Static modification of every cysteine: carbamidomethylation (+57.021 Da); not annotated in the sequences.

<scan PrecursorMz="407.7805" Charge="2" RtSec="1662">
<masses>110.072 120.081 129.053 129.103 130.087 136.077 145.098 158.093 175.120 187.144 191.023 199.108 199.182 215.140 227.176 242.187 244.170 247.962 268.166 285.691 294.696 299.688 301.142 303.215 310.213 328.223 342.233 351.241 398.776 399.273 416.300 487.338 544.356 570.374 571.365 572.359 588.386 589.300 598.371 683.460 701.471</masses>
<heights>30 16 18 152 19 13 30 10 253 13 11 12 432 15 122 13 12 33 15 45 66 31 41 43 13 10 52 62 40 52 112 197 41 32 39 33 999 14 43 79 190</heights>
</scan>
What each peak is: 588.386 -> y5 | 199.182 -> a2 | 175.120 -> y1 | 487.338 -> y4 | 701.471 -> y6 | 227.176 -> b2 | 416.300 -> y3 | 683.460 -> y6-H2O | 294.696 -> y5 2+ | 351.241 -> y6 2+ | 342.233 -> y6-H2O 2+ | 399.273 -> precursor-NH3 2+ | 285.691 -> y5-H2O 2+ | 303.215 -> y2 | 398.776 -> precursor-H2O 2+ | 571.365 -> y5-NH3 | 570.374 -> y5-H2O | 215.140 -> int(LT) | 242.187 -> int(LK) | 310.213 -> b3-H2O | 187.144 -> int(LT-CO) | 244.170 -> y4 2+ | 328.223 -> b3 | 158.093 -> y1-NH3
Call: ILTALKR (99%)
Modified residues: none
Molecular formula: C37H71N11O9
Theoretical neutral mass: 813.5436 Da
Error: +3.5 ppm
Cleavages seen: 6 of 6
Measured neutral mass: 813.546 Da
Order not fixed by the main ion series: none

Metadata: Species of origin: Homo sapiens. Proteolysis was carried out with trypsin. The experiment used HCD for fragmentation.